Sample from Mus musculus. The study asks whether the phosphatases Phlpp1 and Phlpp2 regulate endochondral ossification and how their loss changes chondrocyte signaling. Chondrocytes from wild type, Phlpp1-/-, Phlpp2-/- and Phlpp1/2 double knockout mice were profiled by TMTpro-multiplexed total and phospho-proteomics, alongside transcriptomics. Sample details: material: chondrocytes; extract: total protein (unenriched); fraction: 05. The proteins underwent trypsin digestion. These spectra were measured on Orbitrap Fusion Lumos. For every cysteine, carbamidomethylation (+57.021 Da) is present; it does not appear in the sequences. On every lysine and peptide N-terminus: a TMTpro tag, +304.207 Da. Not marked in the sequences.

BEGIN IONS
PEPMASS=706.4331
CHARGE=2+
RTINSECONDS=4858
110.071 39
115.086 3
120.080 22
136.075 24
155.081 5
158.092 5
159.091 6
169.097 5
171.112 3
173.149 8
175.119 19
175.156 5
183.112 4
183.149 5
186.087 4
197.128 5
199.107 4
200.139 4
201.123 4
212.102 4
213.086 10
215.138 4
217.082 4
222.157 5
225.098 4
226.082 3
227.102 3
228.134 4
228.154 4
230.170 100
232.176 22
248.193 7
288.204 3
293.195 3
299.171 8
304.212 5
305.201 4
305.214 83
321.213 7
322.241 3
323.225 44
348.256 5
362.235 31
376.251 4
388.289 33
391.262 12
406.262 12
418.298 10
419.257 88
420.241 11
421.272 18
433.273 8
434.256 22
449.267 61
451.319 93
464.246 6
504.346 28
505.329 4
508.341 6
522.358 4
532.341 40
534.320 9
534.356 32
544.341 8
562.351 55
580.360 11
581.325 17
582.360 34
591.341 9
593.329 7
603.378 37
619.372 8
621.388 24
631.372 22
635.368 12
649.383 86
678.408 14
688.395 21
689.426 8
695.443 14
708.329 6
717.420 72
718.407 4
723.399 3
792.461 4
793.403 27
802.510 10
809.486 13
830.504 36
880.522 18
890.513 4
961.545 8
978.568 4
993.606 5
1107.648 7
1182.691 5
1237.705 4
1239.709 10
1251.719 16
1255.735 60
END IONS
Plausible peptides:
#1 NIANIMK [99%]
Mass error: +0.2 ppm
Share of listed intensity explained: 35%
Bond coverage: 6 of 6
Order not shown by the fragments: none
Ion assignments: 299.17 -> internal-IAN | 305.21 -> tag ion | 391.26 -> a1 | 419.26 -> b1 | 451.32 -> y1 | 504.35 -> a2 | 532.34 -> b2 | 582.36 -> y2 | 603.38 -> b3 | 689.43 -> a4 | 695.44 -> y3 | 717.42 -> b4 | 792.46 -> y4-NH3 | 802.51 -> a5 | 809.49 -> y4 | 830.50 -> b5 | 880.52 -> y5 | 961.55 -> b6 | 993.61 -> y6